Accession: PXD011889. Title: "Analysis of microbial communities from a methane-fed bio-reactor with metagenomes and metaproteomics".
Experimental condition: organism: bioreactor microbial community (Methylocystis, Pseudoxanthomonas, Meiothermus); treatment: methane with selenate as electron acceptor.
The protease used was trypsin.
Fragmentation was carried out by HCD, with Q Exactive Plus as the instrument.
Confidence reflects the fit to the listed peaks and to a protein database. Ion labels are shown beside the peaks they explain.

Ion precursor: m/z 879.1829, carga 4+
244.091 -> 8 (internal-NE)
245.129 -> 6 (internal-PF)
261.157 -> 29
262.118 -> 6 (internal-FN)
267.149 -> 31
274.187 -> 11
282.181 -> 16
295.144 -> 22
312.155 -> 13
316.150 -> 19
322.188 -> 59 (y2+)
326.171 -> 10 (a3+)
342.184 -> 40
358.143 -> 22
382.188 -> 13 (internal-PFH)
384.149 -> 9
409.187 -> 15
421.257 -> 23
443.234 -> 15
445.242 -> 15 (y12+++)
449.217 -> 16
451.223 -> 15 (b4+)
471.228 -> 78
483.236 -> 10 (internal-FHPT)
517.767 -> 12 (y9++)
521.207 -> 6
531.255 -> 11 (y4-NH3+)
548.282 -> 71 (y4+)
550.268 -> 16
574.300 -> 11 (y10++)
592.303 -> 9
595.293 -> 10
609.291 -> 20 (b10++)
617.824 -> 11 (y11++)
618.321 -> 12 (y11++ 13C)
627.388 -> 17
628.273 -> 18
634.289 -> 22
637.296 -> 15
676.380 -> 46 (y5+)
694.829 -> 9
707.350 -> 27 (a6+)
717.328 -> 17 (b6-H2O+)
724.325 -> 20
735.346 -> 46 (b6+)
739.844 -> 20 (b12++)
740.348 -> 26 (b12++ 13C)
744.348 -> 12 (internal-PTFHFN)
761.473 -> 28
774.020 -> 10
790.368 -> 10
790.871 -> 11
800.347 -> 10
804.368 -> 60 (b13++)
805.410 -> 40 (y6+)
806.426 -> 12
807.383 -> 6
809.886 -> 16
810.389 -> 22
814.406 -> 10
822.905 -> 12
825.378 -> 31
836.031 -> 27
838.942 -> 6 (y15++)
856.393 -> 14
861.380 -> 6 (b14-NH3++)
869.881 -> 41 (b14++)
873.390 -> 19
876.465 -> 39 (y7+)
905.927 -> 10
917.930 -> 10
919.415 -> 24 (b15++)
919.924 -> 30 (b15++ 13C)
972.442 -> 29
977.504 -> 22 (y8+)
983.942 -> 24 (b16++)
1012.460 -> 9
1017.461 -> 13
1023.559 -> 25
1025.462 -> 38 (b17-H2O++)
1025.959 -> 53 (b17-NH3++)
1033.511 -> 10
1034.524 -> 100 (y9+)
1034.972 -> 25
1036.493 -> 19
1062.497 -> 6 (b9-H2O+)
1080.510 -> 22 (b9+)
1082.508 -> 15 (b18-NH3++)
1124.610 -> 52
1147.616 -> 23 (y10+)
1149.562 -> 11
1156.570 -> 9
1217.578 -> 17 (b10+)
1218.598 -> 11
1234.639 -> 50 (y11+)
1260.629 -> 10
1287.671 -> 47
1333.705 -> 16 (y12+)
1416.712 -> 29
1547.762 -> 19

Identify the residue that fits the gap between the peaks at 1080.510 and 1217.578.
With a residue mass of 137.059, histidine (H) matches the gap of 137.068.

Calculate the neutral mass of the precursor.
It is 3512.702 Da, since (m/z − 1.00728) × 4 gives that value.

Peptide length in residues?
Peptide length = 30 residues.

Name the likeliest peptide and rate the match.
1) [Gln->pyro-Glu]-QIEPFHPTFHFNEMVETLVSLGTAEKPEFR, probability 99%